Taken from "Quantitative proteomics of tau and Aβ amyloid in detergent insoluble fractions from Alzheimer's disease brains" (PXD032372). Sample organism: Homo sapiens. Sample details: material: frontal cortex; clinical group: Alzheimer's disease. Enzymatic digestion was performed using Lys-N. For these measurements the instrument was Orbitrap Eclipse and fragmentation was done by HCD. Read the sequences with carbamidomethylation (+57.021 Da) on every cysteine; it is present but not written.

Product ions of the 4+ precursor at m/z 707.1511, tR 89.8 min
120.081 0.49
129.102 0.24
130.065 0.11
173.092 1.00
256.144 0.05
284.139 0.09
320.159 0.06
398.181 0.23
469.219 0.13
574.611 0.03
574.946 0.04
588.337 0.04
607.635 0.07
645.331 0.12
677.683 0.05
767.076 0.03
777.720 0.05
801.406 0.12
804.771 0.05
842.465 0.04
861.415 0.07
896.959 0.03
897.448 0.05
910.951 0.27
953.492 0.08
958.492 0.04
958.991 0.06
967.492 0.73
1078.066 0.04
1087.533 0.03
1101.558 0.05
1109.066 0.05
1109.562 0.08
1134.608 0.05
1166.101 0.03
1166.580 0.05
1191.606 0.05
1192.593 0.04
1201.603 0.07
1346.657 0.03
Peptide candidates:
* KKPIPRISQAEEEDQQLLGHLLLVA [uncertain]
Assignments: b2++ = 129.10, y17++ = 953.49